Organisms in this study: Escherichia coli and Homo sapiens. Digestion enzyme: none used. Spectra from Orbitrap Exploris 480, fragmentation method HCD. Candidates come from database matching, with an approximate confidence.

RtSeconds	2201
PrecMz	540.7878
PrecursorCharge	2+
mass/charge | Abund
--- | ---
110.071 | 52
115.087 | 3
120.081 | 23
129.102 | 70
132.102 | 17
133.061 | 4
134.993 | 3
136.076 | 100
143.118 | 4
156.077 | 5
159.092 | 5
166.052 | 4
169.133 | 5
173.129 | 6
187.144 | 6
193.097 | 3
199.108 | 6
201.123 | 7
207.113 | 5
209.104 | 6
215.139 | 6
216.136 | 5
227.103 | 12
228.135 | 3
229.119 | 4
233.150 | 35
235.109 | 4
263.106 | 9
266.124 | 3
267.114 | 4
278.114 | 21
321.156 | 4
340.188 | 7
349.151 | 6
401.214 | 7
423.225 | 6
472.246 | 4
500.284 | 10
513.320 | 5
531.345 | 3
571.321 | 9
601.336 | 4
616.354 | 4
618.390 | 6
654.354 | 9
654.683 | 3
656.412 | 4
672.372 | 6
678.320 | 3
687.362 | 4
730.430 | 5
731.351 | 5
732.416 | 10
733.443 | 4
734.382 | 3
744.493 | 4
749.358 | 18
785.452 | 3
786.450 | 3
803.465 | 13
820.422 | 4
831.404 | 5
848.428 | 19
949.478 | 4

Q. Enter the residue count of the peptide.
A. 11 residues.

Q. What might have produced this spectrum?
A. {"GGYANSKAVTL": "high, 99%"}

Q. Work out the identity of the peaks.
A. 132.10 = y1 | 136.08 = immonium Y | 173.13 = VT-CO internal | 201.12 = VT internal | 207.11 = YA-CO internal | 215.14 = y2-H2O | 216.14 = SK internal | 233.15 = y2 | 235.11 = YA internal | 278.11 = b3 | 321.16 = a4 | 349.15 = b4 | 401.21 = ANSK internal | 531.35 = y5 | 618.39 = y6 | 678.32 = b7 | 731.35 = b8-H2O | 749.36 = b8 | 785.45 = y8-H2O | 803.47 = y8 | 831.40 = b9-NH3 | 848.43 = b9 | 949.48 = b10